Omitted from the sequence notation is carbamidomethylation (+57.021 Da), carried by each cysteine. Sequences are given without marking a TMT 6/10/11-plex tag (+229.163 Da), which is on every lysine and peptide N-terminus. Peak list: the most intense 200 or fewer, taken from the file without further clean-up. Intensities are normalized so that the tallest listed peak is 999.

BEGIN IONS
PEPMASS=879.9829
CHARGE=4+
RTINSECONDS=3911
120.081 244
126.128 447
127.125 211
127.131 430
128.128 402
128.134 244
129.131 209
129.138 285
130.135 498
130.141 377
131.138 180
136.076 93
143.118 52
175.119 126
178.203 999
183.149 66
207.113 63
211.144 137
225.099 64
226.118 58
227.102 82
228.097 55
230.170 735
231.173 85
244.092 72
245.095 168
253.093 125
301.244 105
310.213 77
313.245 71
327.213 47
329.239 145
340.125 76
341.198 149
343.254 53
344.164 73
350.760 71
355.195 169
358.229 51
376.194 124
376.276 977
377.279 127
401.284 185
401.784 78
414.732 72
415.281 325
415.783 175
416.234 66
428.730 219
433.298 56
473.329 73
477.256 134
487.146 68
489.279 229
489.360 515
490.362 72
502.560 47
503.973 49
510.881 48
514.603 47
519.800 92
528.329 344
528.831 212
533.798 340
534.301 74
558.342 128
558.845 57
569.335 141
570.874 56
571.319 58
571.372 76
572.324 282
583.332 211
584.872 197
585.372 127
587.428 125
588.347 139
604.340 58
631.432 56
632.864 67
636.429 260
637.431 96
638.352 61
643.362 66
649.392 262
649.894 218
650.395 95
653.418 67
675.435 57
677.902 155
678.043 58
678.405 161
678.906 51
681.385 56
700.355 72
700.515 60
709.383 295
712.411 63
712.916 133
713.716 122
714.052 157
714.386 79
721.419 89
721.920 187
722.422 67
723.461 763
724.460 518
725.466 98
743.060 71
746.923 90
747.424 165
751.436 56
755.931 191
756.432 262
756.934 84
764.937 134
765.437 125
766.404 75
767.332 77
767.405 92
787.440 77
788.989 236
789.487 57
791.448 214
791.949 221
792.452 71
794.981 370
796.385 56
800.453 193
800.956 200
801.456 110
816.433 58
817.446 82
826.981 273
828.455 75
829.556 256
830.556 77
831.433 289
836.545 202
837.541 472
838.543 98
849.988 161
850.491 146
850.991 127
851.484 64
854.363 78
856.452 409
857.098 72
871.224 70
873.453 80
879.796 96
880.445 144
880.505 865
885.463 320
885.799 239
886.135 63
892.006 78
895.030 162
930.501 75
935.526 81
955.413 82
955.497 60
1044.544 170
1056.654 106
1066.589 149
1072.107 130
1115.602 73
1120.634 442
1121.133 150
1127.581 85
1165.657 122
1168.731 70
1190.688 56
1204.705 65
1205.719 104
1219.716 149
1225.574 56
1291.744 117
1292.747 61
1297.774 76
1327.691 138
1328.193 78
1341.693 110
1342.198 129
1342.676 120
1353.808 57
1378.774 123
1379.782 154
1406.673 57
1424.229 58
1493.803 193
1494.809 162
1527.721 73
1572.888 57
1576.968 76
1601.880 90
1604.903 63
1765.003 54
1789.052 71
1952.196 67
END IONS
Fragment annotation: 376.276 y1 +K | 489.360 y2 +I | 636.429 y3 +F | 723.461 y4 +S | 836.545 y5 +I | 1204.705 y9 | 1291.744 y10 +S | 1378.774 y11 +S | 1493.803 y12 +D | 587.428 b1 +K | 700.515 b2 +I | 350.760 b2++ | 829.556 b3 +E | 415.281 b3++ | 528.329 b5++ +PE | 1168.731 b6 +L | 584.872 b6++ | 1297.774 b7 +E | 649.392 b7++ | 677.902 b8++ +G | 721.419 b9++ +S | 764.937 b10++ +S | 800.453 b11++ +A | 849.988 b12++ +V | 713.716 b16+++ | 681.385 y11-NH3++ | 712.411 b9-H2O++ | 755.931 b10-H2O++ | 791.448 b11-H2O++ | 892.006 b13-NH3++ | 340.125 int(SHD) | 120.081 Imm-F | 230.170 whole tag | 126.128 tag reporter | 127.125 tag reporter | 127.131 tag reporter | 128.128 tag reporter | 128.134 tag reporter | 129.131 tag reporter | 129.138 tag reporter | 130.135 tag reporter | 130.141 tag reporter | 131.138 tag reporter | 231.173 whole tag isotope | 377.279 y1 isotope | 415.783 b3++ isotope | 490.362 y2 isotope | 528.831 b5++ isotope | 585.372 b6++ isotope | 637.431 y3 isotope | 649.894 b7++ isotope | 650.395 b7++ 2nd isotope | 678.405 b8++ isotope | 678.906 b8++ 2nd isotope | 714.052 b16+++ isotope | 714.386 b16+++ 2nd isotope | 724.460 y4 isotope | 725.466 y4 2nd isotope | 756.432 b10-H2O++ isotope | 756.934 b10-H2O++ 2nd isotope | 765.437 b10++ isotope | 791.949 b11-H2O++ isotope | 792.452 b11-H2O++ 2nd isotope | 800.956 b11++ isotope | 801.456 b11++ 2nd isotope | 830.556 b3 isotope | 850.491 b12++ isotope | 850.991 b12++ 2nd isotope | 1292.747 y10 isotope | 1379.782 y11 isotope | 1494.809 y12 isotope
Sequence: KIEPELEGSSAVTSHDSSTN(-17.03)GLISFIK, probability 70%

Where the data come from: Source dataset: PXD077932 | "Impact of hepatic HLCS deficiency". organism=Mus musculus. The sample: run type: fraction series; material: liver; genotype: Hlcs floxed; time: 24 h fasted; tmt mix: eGFP-injected control and iCre-injected Hlcs liver knockout; fraction: 10. For digestion, trypsin was used. The mass spectrometer used was Orbitrap Fusion Lumos, with HCD as the fragmentation method.